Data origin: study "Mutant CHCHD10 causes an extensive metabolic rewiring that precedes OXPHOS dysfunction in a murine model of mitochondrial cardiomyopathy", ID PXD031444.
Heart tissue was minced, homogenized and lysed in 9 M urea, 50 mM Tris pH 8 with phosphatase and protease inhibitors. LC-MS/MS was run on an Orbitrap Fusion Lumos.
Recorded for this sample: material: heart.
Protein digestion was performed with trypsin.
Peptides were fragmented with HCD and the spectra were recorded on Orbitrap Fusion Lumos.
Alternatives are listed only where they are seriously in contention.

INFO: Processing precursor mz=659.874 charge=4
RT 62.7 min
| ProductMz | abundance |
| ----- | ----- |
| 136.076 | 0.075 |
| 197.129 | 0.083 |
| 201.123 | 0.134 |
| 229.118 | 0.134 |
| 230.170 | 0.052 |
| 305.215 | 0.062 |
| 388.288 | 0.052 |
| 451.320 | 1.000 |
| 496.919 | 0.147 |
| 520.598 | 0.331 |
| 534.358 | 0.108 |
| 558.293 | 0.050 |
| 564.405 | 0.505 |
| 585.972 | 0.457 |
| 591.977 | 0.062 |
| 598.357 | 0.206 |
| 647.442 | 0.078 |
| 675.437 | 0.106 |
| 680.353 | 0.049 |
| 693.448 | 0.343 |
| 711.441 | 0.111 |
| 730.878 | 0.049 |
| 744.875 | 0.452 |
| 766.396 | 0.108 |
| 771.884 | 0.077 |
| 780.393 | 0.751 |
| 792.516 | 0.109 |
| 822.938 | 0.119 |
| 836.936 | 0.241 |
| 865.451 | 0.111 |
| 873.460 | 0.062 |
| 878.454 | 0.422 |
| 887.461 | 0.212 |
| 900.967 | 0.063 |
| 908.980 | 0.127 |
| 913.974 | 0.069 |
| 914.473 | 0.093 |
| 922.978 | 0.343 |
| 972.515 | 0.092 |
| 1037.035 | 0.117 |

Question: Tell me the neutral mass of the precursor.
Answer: 2635.467 Da, found by subtracting 1.00728 from the m/z and multiplying the difference by 4.

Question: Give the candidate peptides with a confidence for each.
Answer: (tmtpro)-RRTEEGYYEAITAVELK(tmtpro) - probable

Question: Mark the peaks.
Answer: 451.320 = y1 | 564.405 = y2 | 693.448 = y3 | 792.516 = y4 | 680.353 = b8^2+ | 744.875 = b9^2+ | 496.919 = b9^3+ | 780.393 = b10^2+ | 520.598 = b10^3+ | 836.936 = b11^2+ | 558.293 = b11^3+ | 887.461 = b12^2+ | 591.977 = b12^3+ | 922.978 = b13^2+ | 972.515 = b14^2+ | 1037.035 = b15^2+ | 675.437 = y3-H2O | 771.884 = b10-NH3^2+ | 878.454 = b12-H2O^2+ | 913.974 = b13-H2O^2+ | 914.473 = b13-NH3^2+ | 201.123 = int. VE-CO | 229.118 = int. VE | 136.076 = immonium Y | 305.215 = cleaved tag

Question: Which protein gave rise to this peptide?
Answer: Titin (Ttn, A2ASS6), residues 2009 to 2025.

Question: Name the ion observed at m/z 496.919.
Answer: Identity of m/z 496.919: b9^3+ - the first 9 residues (RRTEEGYYE), charge 3+.

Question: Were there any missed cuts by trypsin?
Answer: The chain stayed uncut after R1 and R2, which makes 2.